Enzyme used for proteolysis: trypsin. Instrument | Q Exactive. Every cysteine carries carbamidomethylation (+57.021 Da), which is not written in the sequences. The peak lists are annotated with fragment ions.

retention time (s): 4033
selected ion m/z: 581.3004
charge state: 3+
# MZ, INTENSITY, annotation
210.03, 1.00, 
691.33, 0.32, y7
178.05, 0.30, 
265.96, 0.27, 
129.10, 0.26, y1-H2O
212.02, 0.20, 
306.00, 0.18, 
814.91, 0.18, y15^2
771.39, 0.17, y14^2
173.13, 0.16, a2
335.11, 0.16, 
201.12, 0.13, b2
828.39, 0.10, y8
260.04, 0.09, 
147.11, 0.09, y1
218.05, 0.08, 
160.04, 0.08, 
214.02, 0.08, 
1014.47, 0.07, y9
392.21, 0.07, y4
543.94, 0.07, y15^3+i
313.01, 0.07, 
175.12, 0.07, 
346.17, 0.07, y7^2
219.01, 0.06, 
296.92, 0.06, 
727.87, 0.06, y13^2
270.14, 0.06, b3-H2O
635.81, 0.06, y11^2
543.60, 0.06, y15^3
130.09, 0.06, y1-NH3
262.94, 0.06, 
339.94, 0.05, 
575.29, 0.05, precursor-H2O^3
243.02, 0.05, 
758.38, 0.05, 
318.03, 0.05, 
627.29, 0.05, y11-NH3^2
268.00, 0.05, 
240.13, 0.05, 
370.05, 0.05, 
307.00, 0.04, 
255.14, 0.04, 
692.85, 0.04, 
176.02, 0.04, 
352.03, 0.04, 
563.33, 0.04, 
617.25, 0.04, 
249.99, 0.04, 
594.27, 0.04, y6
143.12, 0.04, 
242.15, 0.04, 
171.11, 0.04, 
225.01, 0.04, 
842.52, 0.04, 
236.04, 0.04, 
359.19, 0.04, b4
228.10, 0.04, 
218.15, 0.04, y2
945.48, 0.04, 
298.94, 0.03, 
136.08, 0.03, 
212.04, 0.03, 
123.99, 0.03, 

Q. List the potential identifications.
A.
  LSSALQKWHPSDSSAK, firm, 99%